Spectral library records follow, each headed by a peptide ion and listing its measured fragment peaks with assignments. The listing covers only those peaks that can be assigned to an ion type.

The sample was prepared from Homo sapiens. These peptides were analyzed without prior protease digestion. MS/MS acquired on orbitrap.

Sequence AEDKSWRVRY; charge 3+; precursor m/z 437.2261
136.076 20 Y immonium
159.092 3 W immonium
173.093 35 a2
182.082 2 y1
201.088 8 b2
244.130 5 int(DK)
245.077 2 int(ED)
321.157 2 y2-NH3
425.222 5 y6-NH3 2+
488.779 2 y7-H2O 2+
546.293 2 y8-H2O 2+
576.327 10 y4-NH3
762.407 17 y5-NH3
779.434 8 y5
849.439 41 y6-NH3
866.465 32 y6
977.533 16 y7-NH3
994.560 100 y7
1092.561 18 y8-NH3
1109.588 95 y8
1220.621 51 y9-H2O
1238.630 63 y9
Estimated probability: 0.99

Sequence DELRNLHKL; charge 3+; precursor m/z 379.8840
132.102 36 y1
199.132 14 y3 2+
217.083 100 a2
245.078 20 b2
249.125 14 b4-NH3 2+
260.198 57 y2
397.257 30 y3
438.777 15 y7-NH3 2+
514.267 14 b4
628.306 28 b5
713.397 14 a6
741.390 15 b6
780.487 42 y6
893.570 48 y7
Estimated probability: 0.99

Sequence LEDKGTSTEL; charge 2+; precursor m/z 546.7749
132.102 79 y1
171.077 6 int(TS-H2O)
189.088 6 int(TS)
203.104 11 int(TE-CO)
213.088 5 int(TE-H2O)
215.140 60 a2
231.098 15 int(TE)
243.135 100 b2
244.129 16 int(DK)
355.162 7 int(EDK-H2O)
358.161 11 b3
373.173 6 int(EDK)
543.280 9 b5
626.315 13 b6-H2O
644.328 21 b6
713.351 10 b7-H2O
731.359 7 b7
735.392 9 y7
814.399 21 b8-H2O
832.404 12 b8
850.422 17 y8
943.440 8 b9-H2O
961.449 15 b9
979.459 10 y9
Estimated probability: 0.99

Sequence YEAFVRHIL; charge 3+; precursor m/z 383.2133
120.081 22 F immonium
132.102 9 y1
136.076 100 Y immonium
265.119 7 a2
474.283 7 int(AFVR)
538.348 6 y4
540.306 5 int(FVRH)
637.416 10 y5
784.486 15 y6
Estimated probability: 0.98